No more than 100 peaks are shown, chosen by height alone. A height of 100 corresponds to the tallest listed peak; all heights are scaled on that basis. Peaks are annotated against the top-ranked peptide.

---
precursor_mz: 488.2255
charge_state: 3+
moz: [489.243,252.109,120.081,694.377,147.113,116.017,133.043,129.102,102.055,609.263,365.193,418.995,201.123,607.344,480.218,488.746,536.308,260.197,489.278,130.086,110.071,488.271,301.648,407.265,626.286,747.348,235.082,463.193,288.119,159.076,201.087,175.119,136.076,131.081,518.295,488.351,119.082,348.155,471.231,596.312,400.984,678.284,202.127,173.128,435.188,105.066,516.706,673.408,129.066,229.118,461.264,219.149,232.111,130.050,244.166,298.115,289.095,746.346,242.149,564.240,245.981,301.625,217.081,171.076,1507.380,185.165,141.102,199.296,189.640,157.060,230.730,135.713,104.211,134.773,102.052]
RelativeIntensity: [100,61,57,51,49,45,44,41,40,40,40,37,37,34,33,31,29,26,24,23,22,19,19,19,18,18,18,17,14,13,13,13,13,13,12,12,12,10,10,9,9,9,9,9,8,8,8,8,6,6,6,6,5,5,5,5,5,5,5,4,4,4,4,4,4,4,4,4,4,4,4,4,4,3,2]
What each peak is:
mz,ion
147.11,y1 +K
260.20,y2 +L
407.27,y3 +F
536.31,y4 +E
607.34,y5 +A
694.38,y6 +S
252.11,b2 +NH
365.19,b3 +I
480.22,b4 +D
609.26,b5 +E
129.10,y1-H2O
130.09,y1-NH3
518.30,y4-H2O
235.08,b2-NH3
463.19,b4-NH3
131.08,internal-SA-CO
159.08,internal-SA
201.09,internal-AE
201.12,internal-ID-CO
229.12,internal-ID
288.12,internal-SAE
348.16,internal-AEF
435.19,internal-SAEF
102.06,E immonium
110.07,H immonium
120.08,F immonium
133.04,C(cam) immonium
202.13,internal-ID-CO M+1
Plausible peptides: {"NHIDEC(cam)SAEFLK": "50%", "NHIDEC(cam)SAEFIK": "50%"}
Precursor neutral mass: 1461.655 Da

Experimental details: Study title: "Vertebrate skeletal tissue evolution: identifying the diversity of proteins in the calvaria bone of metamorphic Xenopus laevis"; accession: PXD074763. Organism(s): Xenopus laevis. Stage NF60 calvaria cleaned with collagenase/trypsin and dried, chondroitinase-treated, then extracted sequentially with 4 M guanidine (E1) and 0.5 M EDTA (E2). SP3 cleanup and trypsin digestion, reversed-phase nanoLC on UltiMate 3000 with Q Exactive HF-X, HCD. Experimental condition: material: calvaria bone (frontoparietal); time: stage NF60 (metamorphic tadpole). The protein sample was treated with trypsin for digestion. The instrument in this experiment was Q Exactive HF-X. The software merged each recognised isotope cluster into one peak at charge 1.